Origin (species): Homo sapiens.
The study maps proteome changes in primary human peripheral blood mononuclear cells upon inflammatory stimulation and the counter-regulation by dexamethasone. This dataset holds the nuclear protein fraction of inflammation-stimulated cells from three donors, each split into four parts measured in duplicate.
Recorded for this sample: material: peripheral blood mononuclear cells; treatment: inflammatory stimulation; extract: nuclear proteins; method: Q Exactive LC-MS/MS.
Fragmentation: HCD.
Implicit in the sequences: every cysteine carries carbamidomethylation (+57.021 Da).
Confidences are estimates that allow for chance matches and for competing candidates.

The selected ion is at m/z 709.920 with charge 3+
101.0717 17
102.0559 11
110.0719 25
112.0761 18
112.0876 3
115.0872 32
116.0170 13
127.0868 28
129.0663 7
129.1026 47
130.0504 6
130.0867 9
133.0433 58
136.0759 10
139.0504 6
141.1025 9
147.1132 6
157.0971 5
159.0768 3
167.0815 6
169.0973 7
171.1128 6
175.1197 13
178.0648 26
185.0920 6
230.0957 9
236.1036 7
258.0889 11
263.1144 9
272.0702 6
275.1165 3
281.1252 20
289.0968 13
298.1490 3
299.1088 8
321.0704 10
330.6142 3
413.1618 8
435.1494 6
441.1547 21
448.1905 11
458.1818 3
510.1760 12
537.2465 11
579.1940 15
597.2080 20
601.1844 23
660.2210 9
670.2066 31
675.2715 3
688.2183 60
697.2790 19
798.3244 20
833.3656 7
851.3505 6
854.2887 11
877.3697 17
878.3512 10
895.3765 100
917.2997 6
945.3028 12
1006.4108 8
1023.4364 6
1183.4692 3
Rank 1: (ac)-THCCSPCCQPTCCRTT - 99%
Chemical formula: C78H126N28O30S6 | Matched intensity: 61% | Cleavages seen: 10 of 15 | Order not shown by the fragments: T1-H2, P6-C7, C13-T16
Ions assigned: y7 (895.3765) | b5 (688.2183) | immonium C(cam) (133.0433) | b5-H2O (670.2066) | immonium H (110.0719) | b4 (601.1844) | b3 (441.1547) | b2 (281.1252) | y6 (798.3244) | y5 (697.2790) | immonium Q (101.0717) | y7-H2O (877.3697) | internal CQ (289.0968) | b7 (945.3028) | y4 (537.2465) | y7²⁺ (448.1905) | y1-H2O (102.0559) | internal PC (258.0889) | internal CC (321.0704) | y7-NH3 (878.3512) | internal PC-CO (230.0957) | b2-H2O (263.1144) | a5 (660.2210) | y8-NH3 (1006.4108) | a3 (413.1618) | internal SP (185.0920) | y8 (1023.4364) | internal SP-H2O (167.0815) | internal SP-CO (157.0971) | immonium R-NH3 (112.0876) | internal PTCCR (675.2715) | y9 (1183.4692)